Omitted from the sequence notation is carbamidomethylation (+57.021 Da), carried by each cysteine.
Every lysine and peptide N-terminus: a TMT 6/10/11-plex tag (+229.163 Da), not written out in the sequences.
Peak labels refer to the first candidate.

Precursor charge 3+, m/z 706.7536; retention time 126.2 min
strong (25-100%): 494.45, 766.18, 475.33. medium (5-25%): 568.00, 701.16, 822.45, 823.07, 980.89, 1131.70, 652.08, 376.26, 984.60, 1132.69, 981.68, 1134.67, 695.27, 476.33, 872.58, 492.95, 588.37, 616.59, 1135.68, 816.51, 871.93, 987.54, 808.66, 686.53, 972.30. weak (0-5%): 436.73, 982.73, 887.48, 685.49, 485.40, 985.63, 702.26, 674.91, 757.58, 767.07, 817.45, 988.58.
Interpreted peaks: 376.26 -> y1; 475.33 -> y2; 588.37 -> y3; 816.51 -> y5; 887.48 -> y6; 984.60 -> y7; 492.95 -> y7^2; 1131.70 -> y8; 686.53 -> b2; 872.58 -> b4; 436.73 -> b4^2; 987.54 -> b5; 494.45 -> b5^2; 1134.67 -> b6; 568.00 -> b6^2; 616.59 -> b7^2; 652.08 -> b8^2; 766.18 -> b10^2; 822.45 -> b11^2; 871.93 -> b12^2; 685.49 -> y4-NH3; 476.33 -> y2 iso1; 817.45 -> y5 iso1; 985.63 -> y7 iso1; 988.58 -> b5 iso1; 1132.69 -> y8 iso1; 1135.68 -> b6 iso1
Suggested sequence: VKGEDFPANNIVK
Confidence: almost certain, 99%
Chemical formula: C88[13C]12H163N20[15N]3O26
Error: -3.0 ppm
Explained intensity: 77%
Cleavages seen: 9 of 12
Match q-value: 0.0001
Organism: Rattus norvegicus
Measured neutral mass: 2117.239 Da
Cleavage: one end was not made by the enzyme

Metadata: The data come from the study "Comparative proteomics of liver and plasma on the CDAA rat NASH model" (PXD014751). Sample origin: Rattus norvegicus. Sample conditions: strain: Han Wistar (RjHan:WI); time: 12 weeks on diet; diet: CDAA and CSAA animals mixed in one TMT plex. Cleaved with trypsin. The fragmentation method was CID, and the measurements were made on Orbitrap Fusion Lumos. Fragments were measured at unit resolution, so match them within 0.5 m/z.